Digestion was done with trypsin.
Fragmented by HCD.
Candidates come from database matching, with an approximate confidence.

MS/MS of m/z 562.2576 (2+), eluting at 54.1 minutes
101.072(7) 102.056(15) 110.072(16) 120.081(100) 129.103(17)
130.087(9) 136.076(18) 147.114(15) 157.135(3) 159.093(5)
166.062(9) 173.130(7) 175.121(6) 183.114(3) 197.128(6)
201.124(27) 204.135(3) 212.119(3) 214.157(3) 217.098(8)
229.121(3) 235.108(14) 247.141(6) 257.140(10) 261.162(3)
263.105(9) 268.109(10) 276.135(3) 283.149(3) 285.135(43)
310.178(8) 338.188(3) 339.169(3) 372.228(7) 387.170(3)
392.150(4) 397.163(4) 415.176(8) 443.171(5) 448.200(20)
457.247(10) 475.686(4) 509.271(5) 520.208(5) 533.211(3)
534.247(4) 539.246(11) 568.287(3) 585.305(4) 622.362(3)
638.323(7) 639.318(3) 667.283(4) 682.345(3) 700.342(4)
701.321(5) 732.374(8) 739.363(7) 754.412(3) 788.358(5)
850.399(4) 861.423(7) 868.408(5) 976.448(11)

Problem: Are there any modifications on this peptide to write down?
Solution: The answer is no.

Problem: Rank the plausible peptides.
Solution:
- FDEFQFYK | 90%

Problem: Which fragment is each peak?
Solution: imm. Q 101.072; imm. E 102.056; imm. F 120.081; y1-H2O 129.103; y1-NH3 130.087; imm. Y 136.076; y1 147.114; a2 235.108; b2 263.105; y2 310.178; b3 392.150; y3 457.247; internal DEFQ 520.208; y4-NH3 568.287; y4 585.305; b5 667.283; y5 732.374; y6 861.423; y7 976.448